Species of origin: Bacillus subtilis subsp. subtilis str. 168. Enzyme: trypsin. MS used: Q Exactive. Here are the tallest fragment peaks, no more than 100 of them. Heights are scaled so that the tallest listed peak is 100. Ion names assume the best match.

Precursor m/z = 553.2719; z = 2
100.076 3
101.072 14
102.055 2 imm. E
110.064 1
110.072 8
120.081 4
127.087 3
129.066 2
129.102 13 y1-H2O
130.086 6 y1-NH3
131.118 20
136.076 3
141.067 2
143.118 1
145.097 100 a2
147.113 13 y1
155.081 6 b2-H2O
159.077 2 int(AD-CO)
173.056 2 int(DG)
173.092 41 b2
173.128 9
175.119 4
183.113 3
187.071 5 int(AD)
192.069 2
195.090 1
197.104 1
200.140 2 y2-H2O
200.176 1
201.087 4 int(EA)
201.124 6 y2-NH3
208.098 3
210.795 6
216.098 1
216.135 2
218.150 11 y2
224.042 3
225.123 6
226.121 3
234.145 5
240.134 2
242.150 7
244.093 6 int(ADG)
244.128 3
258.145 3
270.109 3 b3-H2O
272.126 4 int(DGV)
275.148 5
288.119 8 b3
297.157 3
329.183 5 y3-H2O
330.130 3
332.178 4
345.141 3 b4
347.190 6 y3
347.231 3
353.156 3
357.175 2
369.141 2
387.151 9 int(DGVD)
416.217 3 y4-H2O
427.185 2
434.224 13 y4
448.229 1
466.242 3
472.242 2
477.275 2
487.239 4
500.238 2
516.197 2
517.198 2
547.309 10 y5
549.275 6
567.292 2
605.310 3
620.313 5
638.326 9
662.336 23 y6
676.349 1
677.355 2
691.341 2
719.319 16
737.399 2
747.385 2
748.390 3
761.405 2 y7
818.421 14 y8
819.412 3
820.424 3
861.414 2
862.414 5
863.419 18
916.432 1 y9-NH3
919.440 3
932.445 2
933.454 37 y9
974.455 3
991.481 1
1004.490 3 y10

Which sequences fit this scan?
TADGVDLSEAK
Probability: 99%

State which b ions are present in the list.
b2, b3 and b4.

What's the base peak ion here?
m/z 145.097 is labelled a2, which refers to the first 2 residues (TA), charge 1+, minus CO.

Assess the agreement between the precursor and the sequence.
Against the calculated m/z of 553.2722, the error is -0.6 ppm.

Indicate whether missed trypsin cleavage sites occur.
No, none.